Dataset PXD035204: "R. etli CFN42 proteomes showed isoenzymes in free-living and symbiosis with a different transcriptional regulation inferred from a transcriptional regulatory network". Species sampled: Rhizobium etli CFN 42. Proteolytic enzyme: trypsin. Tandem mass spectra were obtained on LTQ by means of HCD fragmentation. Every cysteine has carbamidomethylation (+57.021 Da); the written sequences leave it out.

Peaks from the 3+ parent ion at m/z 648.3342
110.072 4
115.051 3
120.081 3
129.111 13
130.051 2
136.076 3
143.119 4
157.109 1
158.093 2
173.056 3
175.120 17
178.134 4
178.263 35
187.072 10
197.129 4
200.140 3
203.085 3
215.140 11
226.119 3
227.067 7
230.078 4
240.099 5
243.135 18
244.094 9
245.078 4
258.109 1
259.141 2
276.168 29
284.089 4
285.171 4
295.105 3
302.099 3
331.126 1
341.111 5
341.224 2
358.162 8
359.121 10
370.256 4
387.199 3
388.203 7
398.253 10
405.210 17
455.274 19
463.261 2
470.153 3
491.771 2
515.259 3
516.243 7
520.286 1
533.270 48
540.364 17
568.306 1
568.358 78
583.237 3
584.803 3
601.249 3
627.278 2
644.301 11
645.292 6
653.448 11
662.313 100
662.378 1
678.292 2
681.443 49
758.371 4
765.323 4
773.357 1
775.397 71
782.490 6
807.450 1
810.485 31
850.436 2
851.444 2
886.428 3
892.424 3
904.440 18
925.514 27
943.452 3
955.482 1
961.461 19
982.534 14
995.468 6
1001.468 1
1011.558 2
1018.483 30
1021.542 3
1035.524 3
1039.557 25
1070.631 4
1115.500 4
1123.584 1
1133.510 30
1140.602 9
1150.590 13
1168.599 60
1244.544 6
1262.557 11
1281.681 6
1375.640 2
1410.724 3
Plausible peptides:
#1 RQIGILEDGGEIEQETR: secure, 99%
Chemical formula: C80H135N25O31; Theoretical neutral mass: 1941.9756 Da; Intensity explained: 87%; Cleavages seen: 15 of 16; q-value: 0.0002; Source protein: Aspartyl/glutamyl-tRNA(Asn/Gln) amidotransferase subunit B (gatB, Q2K933); Precursor neutral mass: 1941.981 Da; Order not fixed by the main ion series: R1-Q2
Labelled peaks:
662.313,y5
568.358,b5
775.397,y6
1168.599,b11
681.443,b6
533.270,y4
810.485,b7
1018.483,y9
1133.510,y10
276.168,y2
925.514,b8
1039.557,b10
961.461,y8
455.274,b4
243.135,internal LE
904.440,y7
175.120,y1
540.364,a5
405.210,y3
982.534,b9
1150.590,b11-H2O
644.301,y5-H2O
1262.557,y11
653.448,a6
215.140,internal LE-CO
187.072,internal GE
359.121,internal EDGG
398.253,b3
1140.602,a11
244.094,internal GGE
358.162,internal LED
227.067,internal ED-H2O
388.203,y6²⁺
516.243,y4-NH3
645.292,y5-NH3
1244.544,y11-H2O
782.490,a7
1281.681,b12
240.099,internal EQ-H2O
230.078,internal DGG
1115.500,y10-H2O
245.078,internal ED
285.171,b2
758.371,y6-NH3
370.256,a3
284.089,internal EDG-H2O
1021.542,b10-H2O
886.428,y7-H2O
515.259,y4-H2O
584.803,b11²⁺
173.056,internal DG
943.452,y8-H2O
1410.724,b13
115.051,internal GG
387.199,y3-H2O
302.099,internal EDG
1375.640,y12
259.141,y2-NH3
1011.558,a10
491.771,b9²⁺
158.093,y1-NH3
341.224,b6²⁺
463.261,b8²⁺
157.109,y1-H2O
258.109,internal EQ
520.286,b10²⁺